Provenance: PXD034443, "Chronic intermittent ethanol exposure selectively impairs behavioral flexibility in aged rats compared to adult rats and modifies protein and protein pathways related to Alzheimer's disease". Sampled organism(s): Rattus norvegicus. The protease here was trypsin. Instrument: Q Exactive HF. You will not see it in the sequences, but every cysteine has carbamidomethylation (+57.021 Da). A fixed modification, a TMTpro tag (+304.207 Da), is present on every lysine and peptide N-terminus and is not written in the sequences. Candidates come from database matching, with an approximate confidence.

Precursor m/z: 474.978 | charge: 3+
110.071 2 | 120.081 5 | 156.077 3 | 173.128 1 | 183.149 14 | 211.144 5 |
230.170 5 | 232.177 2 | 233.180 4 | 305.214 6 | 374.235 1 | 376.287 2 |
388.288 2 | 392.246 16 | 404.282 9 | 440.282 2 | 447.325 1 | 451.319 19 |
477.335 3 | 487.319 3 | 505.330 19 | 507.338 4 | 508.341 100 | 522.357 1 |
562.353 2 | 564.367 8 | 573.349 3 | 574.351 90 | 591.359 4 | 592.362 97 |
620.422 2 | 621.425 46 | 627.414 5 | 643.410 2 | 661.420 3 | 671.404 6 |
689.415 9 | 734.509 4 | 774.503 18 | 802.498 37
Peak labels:
int(PI-CO) 183.15
int(PI) 211.14
cleaved tag 305.21
b1 392.25
y1 451.32
a2 477.34
b2-H2O 487.32
b2 505.33
y7-H2O^2 507.34
y2 508.34
a3 564.37
b3-H2O 574.35
b3 592.36
y3 621.43
a4 661.42
b4-H2O 671.40
b4 689.42
y4 734.51
a5 774.50
b5 802.50
Peptide candidates:
  SLSPIIGK (prob. 0.99)
Molecular formula: C53[13C]14H117N11[15N]4O17
Explained intensity: 90%
Cleavages seen: 7 of 7
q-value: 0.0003
Organism: Rattus norvegicus
Neutral mass: 1421.912 Da